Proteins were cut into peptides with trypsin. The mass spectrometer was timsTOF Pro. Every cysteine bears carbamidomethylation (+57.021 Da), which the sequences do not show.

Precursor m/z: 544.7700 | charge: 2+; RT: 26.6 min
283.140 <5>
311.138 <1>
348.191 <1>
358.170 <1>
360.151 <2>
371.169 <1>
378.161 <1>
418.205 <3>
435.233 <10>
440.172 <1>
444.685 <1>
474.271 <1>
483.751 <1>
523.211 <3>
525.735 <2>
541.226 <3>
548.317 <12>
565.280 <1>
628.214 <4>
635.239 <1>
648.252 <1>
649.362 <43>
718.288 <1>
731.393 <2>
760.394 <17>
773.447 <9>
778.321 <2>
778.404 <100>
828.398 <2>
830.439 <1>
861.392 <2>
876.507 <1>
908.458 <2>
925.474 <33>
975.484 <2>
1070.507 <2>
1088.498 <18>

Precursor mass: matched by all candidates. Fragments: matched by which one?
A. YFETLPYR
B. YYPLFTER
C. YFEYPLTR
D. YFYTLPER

Selected: A, YFETLPYR. b and y ions that find a matching peak: 7 for A, 1 for B, 4 for C and 3 for D.

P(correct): 99%
Ions assigned:
m/z 778.404: y6
m/z 649.362: y5
m/z 925.474: y7
m/z 760.394: y6-18
m/z 548.317: y4
m/z 435.233: y3
m/z 283.140: a2
m/z 523.211: b4-18
m/z 541.226: b4
m/z 418.205: y3-17
m/z 360.151: int FET-18
m/z 311.138: b2
m/z 378.161: int FET